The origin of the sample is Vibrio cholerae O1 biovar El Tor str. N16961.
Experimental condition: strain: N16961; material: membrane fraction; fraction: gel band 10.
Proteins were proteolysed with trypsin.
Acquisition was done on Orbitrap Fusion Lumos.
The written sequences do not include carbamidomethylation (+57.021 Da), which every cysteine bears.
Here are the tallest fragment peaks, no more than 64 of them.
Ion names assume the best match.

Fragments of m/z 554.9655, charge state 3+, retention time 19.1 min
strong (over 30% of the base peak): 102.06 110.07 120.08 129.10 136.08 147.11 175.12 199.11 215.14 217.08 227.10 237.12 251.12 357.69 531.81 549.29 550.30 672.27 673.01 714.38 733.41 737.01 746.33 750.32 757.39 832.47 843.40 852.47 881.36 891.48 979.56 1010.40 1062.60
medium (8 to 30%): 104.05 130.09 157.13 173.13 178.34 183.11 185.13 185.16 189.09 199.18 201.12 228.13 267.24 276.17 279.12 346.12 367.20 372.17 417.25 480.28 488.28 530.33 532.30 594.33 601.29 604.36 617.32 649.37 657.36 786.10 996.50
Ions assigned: 175.12 [y(1)], 417.25 [y(3)], 530.33 [y(4)], 852.47 [y(7)], 1062.60 [y(9)], 531.81 [y(9)^2], 601.29 [b(5)], 996.50 [b(9)], 227.10 [b(2)-17], 549.29 [precursor-17^3], 102.06 [imm(E)], 110.07 [imm(H)]
Ranked matches: {"KDDIEPLANHLIER": "90%"}
Modifications: none
Backbone bonds with an ion: 6 of 13
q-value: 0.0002
Protein: Sigma-54 dependent response regulator (VC_2135, Q9KQ67)
Observed mass: 1661.875 Da
Order taken from the database: K1-E5, P6-L7, A8-N9, I12-E13
Another precursor seems to contribute: AYHAGGDFSYNLGYK (3+), giving 147.11 [y(1)], 367.20 [y(3)], 372.17 [b(3)], 594.33 [y(5)], 757.39 [y(6)]